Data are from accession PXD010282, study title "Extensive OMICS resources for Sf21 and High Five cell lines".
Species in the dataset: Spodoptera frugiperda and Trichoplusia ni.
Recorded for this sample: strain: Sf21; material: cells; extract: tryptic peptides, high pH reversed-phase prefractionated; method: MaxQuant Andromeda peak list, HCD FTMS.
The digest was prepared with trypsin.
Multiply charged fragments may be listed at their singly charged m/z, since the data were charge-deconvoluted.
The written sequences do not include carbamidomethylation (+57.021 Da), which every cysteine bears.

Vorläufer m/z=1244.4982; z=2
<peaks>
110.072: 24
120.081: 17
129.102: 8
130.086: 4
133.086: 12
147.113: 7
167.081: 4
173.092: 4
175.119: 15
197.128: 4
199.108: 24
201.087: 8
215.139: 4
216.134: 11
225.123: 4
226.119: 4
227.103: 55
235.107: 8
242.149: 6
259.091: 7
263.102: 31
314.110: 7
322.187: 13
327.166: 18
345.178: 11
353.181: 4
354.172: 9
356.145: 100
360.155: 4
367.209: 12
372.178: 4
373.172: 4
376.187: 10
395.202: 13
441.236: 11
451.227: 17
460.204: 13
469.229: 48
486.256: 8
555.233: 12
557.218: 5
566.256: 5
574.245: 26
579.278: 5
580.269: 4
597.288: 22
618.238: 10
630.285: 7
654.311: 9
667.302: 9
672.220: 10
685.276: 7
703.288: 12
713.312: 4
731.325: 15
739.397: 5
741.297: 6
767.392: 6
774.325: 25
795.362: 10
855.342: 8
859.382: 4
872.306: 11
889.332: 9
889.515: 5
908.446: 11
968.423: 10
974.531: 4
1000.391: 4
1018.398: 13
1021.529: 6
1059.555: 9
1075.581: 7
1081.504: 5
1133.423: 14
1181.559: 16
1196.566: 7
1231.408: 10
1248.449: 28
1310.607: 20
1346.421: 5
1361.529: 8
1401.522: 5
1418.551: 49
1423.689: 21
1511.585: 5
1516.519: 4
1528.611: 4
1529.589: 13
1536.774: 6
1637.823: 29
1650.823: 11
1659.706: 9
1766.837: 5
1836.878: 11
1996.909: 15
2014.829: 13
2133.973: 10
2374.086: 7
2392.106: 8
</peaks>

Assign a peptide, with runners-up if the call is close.
FDIPEELQGIDDEDAENDES[Phospho]K, 99%

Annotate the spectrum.
120.081 -> F immonium; 129.102 -> y1-H2O; 130.086 -> y1-NH3; 147.113 -> y1; 216.134 -> y2-H3PO4; 235.107 -> a2; 263.102 -> b2; 314.110 -> y2; 345.178 -> y3-H3PO4; 356.145 -> int. PEE; 372.178 -> int. EEL; 376.187 -> b3; 460.204 -> y4-H3PO4; 469.229 -> int. IPEE; 574.245 -> y5-H3PO4; 597.288 -> int. PEELQ; 654.311 -> int. PEELQG; 672.220 -> y5; 703.288 -> y6-H3PO4; 713.312 -> b6-H2O; 731.325 -> b6; 774.325 -> y7-H3PO4; 872.306 -> y7; 1018.398 -> y9-H3PO4; 1133.423 -> y10-H3PO4; 1231.408 -> y10; 1248.449 -> y11-H3PO4; 1346.421 -> y11; 1361.529 -> y12-H3PO4; 1418.551 -> y13-H3PO4; 1516.519 -> y13; 1659.706 -> y15-H3PO4; 2014.829 -> y18-H3PO4

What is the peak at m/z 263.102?
That's b2 at m/z 263.102, in other words the first 2 residues (FD), charge 1+.